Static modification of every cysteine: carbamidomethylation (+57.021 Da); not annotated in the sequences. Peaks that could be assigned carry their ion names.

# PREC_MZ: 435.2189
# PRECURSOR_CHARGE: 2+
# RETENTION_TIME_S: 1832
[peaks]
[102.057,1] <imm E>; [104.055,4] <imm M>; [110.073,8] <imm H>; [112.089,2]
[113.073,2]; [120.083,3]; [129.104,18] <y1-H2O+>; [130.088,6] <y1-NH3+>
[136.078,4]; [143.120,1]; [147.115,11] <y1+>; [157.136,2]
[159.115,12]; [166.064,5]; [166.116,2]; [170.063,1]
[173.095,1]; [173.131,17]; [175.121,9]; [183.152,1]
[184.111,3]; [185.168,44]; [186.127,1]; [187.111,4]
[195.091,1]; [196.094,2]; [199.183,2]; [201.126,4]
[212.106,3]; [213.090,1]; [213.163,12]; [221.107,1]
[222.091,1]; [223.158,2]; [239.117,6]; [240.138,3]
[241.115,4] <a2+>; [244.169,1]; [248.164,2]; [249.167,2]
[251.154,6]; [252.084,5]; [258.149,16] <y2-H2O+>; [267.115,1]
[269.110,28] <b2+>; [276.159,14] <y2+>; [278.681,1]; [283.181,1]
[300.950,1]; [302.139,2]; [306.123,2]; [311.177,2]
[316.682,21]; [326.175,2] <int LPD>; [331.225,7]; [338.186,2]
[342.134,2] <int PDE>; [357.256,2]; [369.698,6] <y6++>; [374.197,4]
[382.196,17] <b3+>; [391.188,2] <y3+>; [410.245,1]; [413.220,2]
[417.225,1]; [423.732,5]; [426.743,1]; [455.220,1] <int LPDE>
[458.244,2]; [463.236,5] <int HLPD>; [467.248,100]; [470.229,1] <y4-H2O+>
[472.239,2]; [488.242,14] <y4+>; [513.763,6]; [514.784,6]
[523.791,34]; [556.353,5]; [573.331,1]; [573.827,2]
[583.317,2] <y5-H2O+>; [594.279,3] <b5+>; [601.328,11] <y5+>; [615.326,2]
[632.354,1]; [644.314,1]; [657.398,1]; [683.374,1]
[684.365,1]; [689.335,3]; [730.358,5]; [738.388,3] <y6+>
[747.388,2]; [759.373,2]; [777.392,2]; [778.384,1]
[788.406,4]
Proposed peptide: MHLPDEK
Conf.: 99%
Calculated mass: 868.4113 Da; Matched intensity: 31%; Cleavages seen: 6 of 6; Residues the ladder does not order: none

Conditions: Sample details: material: bacterial cells; medium: meat simulation medium; time: exponential growth phase. Cleaved with trypsin. Setup: Q Exactive HF-X, HCD.